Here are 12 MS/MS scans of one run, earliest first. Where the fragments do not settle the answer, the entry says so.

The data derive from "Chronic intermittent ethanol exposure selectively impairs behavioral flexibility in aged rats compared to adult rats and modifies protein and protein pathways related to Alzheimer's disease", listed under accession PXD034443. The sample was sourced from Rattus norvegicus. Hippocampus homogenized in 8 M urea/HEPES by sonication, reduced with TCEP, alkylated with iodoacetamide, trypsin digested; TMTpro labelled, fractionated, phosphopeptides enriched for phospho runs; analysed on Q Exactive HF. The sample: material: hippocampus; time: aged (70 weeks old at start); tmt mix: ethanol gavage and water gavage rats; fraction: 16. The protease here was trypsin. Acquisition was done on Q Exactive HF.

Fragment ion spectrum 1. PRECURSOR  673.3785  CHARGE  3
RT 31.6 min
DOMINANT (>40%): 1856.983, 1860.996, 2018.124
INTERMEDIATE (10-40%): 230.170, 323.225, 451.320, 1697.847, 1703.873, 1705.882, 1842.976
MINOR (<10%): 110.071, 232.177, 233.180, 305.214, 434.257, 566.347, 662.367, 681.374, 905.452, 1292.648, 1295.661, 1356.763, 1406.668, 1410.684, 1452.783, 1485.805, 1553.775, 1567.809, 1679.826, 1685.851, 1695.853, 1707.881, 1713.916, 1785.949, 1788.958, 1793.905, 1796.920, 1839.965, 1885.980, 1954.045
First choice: [TMTpro]-EVENEK[TMTpro]N[Deamidated]DK[TMTpro]
Match confidence: strong
Could also be: none
Theoretical neutral mass: 2017.1149 Da
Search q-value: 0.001
Precursor neutral mass: 2017.114 Da
Matched peaks:
y1 451.320
y2 566.347
y3 681.374
y6 1356.763
y7 1485.805
b1 434.257
b3 662.367
b5 905.452
b7 1452.783
b8 1567.809
prec 2018.124
intact tag 305.214

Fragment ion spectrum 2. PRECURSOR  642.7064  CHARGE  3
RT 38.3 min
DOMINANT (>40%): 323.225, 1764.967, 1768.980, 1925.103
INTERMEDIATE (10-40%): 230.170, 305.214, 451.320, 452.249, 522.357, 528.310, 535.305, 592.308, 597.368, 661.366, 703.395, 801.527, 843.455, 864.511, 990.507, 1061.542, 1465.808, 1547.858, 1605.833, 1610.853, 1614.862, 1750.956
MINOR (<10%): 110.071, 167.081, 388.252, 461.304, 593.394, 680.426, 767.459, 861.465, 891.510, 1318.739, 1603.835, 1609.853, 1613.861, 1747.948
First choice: [TMTpro]-GVFSTQSNPK[TMTpro]PR
Match confidence: weak
Could also be: none
Precursor neutral mass: 1925.097 Da
Matched peaks:
y4 801.527
y9 1318.739
y10 1465.808
b2 461.304
y11-17 1547.858
intact tag 305.214

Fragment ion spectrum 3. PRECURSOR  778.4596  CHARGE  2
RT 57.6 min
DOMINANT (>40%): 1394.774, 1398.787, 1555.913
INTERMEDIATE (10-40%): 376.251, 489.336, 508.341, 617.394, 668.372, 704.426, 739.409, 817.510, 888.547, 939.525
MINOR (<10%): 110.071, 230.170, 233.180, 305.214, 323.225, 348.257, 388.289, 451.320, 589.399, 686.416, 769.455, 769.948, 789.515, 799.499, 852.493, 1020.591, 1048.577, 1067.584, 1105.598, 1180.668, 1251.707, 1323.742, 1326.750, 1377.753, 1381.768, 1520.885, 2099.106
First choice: [TMTpro]-ALQSLAC[Carbamidomethyl]GK[TMTpro]
Match confidence: very strong
Could also be: none
Theoretical neutral mass: 1554.9049 Da
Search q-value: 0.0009
Protein match: Cullin-3 (Cul3, B5DF89)
Location: 630-638
Precursor neutral mass: 1554.905 Da
Matched peaks:
y1 451.320
y2 508.341
y3 668.372
y4 739.409
y5 852.493
y6 939.525
y7 1067.584
y8 1180.668
b1 376.251
b2 489.336
b3 617.394
b4 704.426
b5 817.510
b6 888.547
b7 1048.577
b8 1105.598
b4-18 686.416
b5-18 799.499
a1 348.257
a3 589.399
a5 789.515
prec-18^2 769.455
prec-17^2 769.948
prec 1555.913
intact tag 305.214

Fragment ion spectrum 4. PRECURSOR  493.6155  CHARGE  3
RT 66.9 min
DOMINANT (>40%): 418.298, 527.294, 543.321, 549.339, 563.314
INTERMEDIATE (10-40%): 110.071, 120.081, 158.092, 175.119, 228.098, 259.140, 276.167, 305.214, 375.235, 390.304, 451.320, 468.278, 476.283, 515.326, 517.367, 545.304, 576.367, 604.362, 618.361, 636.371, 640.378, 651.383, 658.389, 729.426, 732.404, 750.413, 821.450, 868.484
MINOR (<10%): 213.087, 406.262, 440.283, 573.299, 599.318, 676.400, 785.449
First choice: [TMTpro]-LMSNALS[Dehydrated]TVTR
Match confidence: moderate
Could also be: none
Precursor neutral mass: 1477.825 Da
Matched peaks:
y1 175.119
y2 276.167
y3 375.235
y4 476.283
y5 545.304
y6 658.389
y7 729.426
b1 418.298
b2 549.339
b3 636.371
b4 750.413
b5 821.450
y1-17 158.092
y2-17 259.140
y5-18 527.294
y6-18 640.378
b3-18 618.361
b4-18 732.404
a1 390.304
intact tag 305.214

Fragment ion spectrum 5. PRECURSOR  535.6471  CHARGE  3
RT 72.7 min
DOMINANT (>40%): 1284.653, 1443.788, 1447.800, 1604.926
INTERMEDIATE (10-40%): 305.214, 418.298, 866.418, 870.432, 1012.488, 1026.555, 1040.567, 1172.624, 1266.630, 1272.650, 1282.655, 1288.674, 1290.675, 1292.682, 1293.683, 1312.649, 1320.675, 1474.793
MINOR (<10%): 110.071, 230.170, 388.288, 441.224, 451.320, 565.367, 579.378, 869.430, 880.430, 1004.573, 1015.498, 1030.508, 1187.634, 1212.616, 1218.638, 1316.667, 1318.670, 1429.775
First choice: [TMTpro]-LFPGGLDQK[TMTpro] with a sodium ion in place of a proton (+21.982 Da); the site is not settled
Match confidence: weak
Could also be: none
Precursor neutral mass: 1603.919 Da
Matched peaks:
y1 451.320
y2 579.378
y7 1040.567
y8 1187.634
b1 418.298
b2 565.367
b7 1026.555
prec 1604.926
intact tag 305.214

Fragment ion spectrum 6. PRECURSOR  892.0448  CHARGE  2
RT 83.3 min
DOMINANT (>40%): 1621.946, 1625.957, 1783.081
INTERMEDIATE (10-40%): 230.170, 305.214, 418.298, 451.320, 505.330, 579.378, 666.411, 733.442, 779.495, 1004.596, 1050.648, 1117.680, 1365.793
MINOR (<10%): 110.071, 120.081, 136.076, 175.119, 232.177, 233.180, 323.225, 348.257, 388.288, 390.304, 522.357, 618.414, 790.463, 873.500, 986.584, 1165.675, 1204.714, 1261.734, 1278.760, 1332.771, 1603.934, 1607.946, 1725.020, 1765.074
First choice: [TMTpro]-LSLN[Deamidated]GTLLSGAK[TMTpro]
Match confidence: very strong
Could also be: none
Theoretical neutral mass: 1782.0748 Da
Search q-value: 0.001
Protein match: Isoform 2 of Synaptotagmin-7 (Syt7, Q62747-2)
Location: 113-124
Precursor neutral mass: 1782.075 Da
Matched peaks:
y1 451.320
y2 522.357
y3 579.378
y4 666.411
y5 779.495
y8 1050.648
y9 1165.675
y10 1278.760
y11 1365.793
b1 418.298
b2 505.330
b3 618.414
b4 733.442
b5 790.463
b7 1004.596
b8 1117.680
b9 1204.714
b10 1261.734
b11 1332.771
b6-18 873.500
b7-18 986.584
a1 390.304
prec 1783.081
intact tag 305.214

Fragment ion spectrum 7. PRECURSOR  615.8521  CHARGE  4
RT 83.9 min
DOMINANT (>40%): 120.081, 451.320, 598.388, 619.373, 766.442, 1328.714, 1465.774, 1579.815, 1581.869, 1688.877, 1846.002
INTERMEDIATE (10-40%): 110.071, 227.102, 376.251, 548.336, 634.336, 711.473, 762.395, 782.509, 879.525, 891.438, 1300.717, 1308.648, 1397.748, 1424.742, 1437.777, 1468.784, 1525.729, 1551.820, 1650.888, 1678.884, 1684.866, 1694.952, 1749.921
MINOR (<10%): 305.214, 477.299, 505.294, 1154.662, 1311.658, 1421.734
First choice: [TMTpro]-ATAAFILANEHNVALFK[TMTpro] plus a sodium ion in place of a proton (+21.982 Da), site not determined
Match confidence: strong
Could also be: none
Precursor neutral mass: 2459.379 Da
Matched peaks:
y1 451.320
y2 598.388
y3 711.473
y4 782.509
y9 1397.748
y10 1468.784
y11 1581.869
y12 1694.952
b1 376.251
b2 477.299
b3 548.336
b4 619.373
b5 766.442
b6 879.525
b10 1328.714
b11 1465.774
b12 1579.815
b13 1678.884
b14 1749.921
a10 1300.717
a11 1437.777
a12 1551.820
a13 1650.888
imm. H 110.071
imm. F 120.081
intact tag 305.214

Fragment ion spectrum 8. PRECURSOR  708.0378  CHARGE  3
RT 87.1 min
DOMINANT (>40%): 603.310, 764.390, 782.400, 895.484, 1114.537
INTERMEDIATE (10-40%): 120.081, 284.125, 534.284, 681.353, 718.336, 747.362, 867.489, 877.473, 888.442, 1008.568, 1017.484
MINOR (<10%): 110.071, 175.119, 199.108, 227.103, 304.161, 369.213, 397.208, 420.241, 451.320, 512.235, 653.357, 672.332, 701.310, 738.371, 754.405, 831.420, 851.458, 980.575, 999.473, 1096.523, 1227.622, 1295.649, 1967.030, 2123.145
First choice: [TMTpro]-DNFTLIPEGIN[Deamidated]GIEER
Match confidence: very strong
Could also be: none
Theoretical neutral mass: 2121.0915 Da
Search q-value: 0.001
Protein match: Dihydropyrimidinase-related protein 4 (Dpysl4, Q62951)
Location: 338-353
Precursor neutral mass: 2121.092 Da
Matched peaks:
y1 175.119
y2 304.161
y5 603.310
y6 718.336
y7 831.420
y8 888.442
y9 1017.484
y10 1114.537
y11 1227.622
b1 420.241
b2 534.284
b3 681.353
b4 782.400
b5 895.484
b6 1008.568
y6-17 701.310
y9-18 999.473
y10-18 1096.523
b4-18 764.390
b5-18 877.473
a3 653.357
a4 754.405
a5 867.489
a6 980.575
internal PE-28 199.108
internal PE 227.103
internal PEG 284.125
internal IPEG 397.208
internal PEGIN[Deamidated] 512.235
imm. F 120.081

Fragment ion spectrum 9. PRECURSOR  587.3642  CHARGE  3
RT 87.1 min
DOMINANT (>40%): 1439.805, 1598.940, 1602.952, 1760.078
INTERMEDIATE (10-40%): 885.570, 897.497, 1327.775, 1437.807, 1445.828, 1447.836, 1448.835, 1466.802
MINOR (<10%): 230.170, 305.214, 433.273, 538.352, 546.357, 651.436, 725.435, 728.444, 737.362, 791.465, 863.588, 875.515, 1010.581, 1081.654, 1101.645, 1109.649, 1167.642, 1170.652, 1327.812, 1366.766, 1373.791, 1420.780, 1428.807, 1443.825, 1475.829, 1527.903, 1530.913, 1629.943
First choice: [TMTpro]-QLITDLVISK[TMTpro] with a sodium ion in place of a proton (+21.982 Da); the site is not settled
Match confidence: weak
Could also be: none
Precursor neutral mass: 1759.071 Da
Matched peaks:
y2 538.352
y3 651.436
y5 863.588
y7 1101.645
y9 1327.812
b1 433.273
b2 546.357
b5 897.497
b6 1010.581
b7 1109.649
a7 1081.654
prec 1760.078
intact tag 305.214

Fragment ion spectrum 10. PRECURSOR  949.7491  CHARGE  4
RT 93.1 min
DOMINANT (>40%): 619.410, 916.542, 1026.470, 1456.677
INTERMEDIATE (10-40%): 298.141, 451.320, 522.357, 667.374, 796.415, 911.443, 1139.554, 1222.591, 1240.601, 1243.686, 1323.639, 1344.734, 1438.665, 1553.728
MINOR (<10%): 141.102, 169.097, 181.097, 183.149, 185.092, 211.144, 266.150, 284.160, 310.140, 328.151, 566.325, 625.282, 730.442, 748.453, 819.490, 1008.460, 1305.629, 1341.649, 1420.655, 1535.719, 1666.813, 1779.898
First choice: [TMTpro]-GGFTEDDLTTDPLLSTSPSVITPTEPAEPAK[TMTpro] with an M+1 precursor
Match confidence: very strong
Could also be: none
Theoretical neutral mass: 3793.9646 Da
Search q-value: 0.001
Precursor neutral mass: 3794.967 Da (M+1 peak)
Matched peaks:
y1 451.320
y2 522.357
y3 619.410
y4 748.453
y5 819.490
y6 916.542
y9 1243.686
y10 1344.734
b3 566.325
b4 667.374
b5 796.415
b6 911.443
b7 1026.470
b8 1139.554
b9 1240.601
b10 1341.649
b11 1456.677
b12 1553.728
b13 1666.813
b14 1779.898
y4-18 730.442
b7-18 1008.460
b9-18 1222.591
b10-18 1323.639
b11-18 1438.665
b12-18 1535.719
internal PA-28 141.102
internal PA 169.097
internal PL-28 183.149
internal SP 185.092
internal PL 211.144
internal PSV-18 266.150
internal PSV 284.160
internal EPA 298.141
internal PTE-18 310.140
internal PTE 328.151
internal PTEPAE 625.282

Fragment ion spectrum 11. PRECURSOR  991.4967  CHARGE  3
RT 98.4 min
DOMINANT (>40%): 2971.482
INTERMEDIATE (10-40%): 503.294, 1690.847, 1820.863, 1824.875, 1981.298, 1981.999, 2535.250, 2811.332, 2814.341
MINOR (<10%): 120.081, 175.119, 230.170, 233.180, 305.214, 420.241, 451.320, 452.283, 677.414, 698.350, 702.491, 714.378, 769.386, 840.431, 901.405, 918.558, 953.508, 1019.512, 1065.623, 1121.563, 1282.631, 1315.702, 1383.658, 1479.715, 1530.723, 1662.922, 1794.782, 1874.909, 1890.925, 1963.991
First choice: [TMTpro]-DFMAALEAEPYDDIVGETVEK[TMTpro] with a sodium ion in place of a proton (+21.982 Da); the site is not settled
Match confidence: strong
Could also be: none
Protein match: Microtubule-associated protein 4 (Map4, Q5M7W5)
Location: 24-44
Precursor neutral mass: 2971.468 Da
Matched peaks:
y1 451.320
y12 1690.847
y14 1890.925
b1 420.241
b3 698.350
b4 769.386
b5 840.431
b6 953.508
b9 1282.631
b13 1794.782
imm. F 120.081
intact tag 305.214

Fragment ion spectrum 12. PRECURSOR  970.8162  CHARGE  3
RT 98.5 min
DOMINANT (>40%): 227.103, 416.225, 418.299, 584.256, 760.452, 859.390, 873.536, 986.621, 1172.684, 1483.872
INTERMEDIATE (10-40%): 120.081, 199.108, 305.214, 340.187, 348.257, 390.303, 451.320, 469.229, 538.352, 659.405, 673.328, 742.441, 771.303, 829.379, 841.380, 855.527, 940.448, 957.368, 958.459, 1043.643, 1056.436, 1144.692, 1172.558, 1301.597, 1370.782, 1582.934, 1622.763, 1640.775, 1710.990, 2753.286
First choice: [TMTpro]-LPSGTLIGEPELEDVVGETSS[Phospho]PGSR
Match confidence: moderate
Could also be: [TMTpro]-LPSGTLIGEPELEDVVGETS[Phospho]SPGSR (very weak)
Protein match: Rab11 family-interacting protein 5 (Rab11fip5, A0A0G2K1W1)
Location: 949-973
Precursor neutral mass: 2909.427 Da
Matched peaks, assuming the first:
y4 416.225
y7 771.303
y9 957.368
y10 1056.436
b1 418.299
b4 659.405
b5 760.452
b6 873.536
b7 986.621
b8 1043.643
b9 1172.684
y7-98 673.328
y9-98 859.390
y10-98 958.459
y12-98 1172.558
y13-98 1301.597
y16-98 1640.775
b5-18 742.441
b6-18 855.527
a1 390.303
a9 1144.692
internal EP-28 199.108
internal EP 227.103
internal PEL 340.187
internal EPEL 469.229
internal PELED 584.256
intact tag 305.214